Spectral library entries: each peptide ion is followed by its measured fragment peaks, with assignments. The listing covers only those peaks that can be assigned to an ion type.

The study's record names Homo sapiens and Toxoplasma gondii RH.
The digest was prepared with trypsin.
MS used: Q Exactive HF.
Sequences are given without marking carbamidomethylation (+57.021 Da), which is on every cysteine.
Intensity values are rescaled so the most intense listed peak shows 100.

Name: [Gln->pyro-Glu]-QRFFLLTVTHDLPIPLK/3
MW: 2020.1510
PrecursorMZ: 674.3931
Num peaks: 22
101.072 2 imm(Q)
110.072 16 imm(H)
120.081 24 imm(F)
129.103 14 y1-H2O+
130.087 10 y1-NH3+
147.113 17 y1+
173.129 6 internal TV-CO
183.150 12 internal LP-CO
197.129 5 internal LT-H2O
201.124 10 internal TV
211.145 14 internal LP
215.139 9 internal LT
229.120 11 internal DL
253.094 15 internal HD
260.198 18 y2+
357.252 63 y3+
671.355 99 b11++
727.885 49 b12++
788.437 80 b6+
871.479 70 b7-H2O+
932.543 58 y8+
988.564 100 b8+
Confidence: 0.99

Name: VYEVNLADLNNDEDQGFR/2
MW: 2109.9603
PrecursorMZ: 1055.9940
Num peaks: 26
136.076 2 imm(Y)
175.119 2 y1+
200.140 3 internal NL-CO
228.135 3 internal NL
235.145 5 a2+
263.139 7 b2+
293.114 3 internal YE
327.202 2 internal VNL
343.159 3 internal EVN
379.208 3 y3+
392.183 12 b3+
456.248 4 internal EVNL
507.270 21 y4+
588.271 3 b5-NH3+
622.293 4 y5+
718.367 3 b6+
751.342 15 y6+
866.367 10 y7+
980.404 17 y8+
1077.420 11 y9-NH3+
1094.448 47 y9+
1207.535 53 y10+
1322.559 80 y11+
1393.599 100 y12+
1506.679 34 y13+
1620.714 58 y14+
Confidence: 0.99

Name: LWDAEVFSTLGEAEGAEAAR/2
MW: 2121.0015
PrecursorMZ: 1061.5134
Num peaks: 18
175.120 2 y1+
272.177 2 a2+
300.163 2 y3-NH3+
316.114 2 internal DAE
415.194 8 b3+
486.235 4 b4+
528.268 2 y11-H2O++
574.298 9 y6+
615.281 4 b5+
714.349 6 b6+
774.373 14 y8+
903.412 7 y9+
960.441 56 y10+
1073.526 26 y11+
1174.567 16 y12+
1261.605 76 y13+
1408.668 100 y14+
1507.736 33 y15+
Confidence: 0.99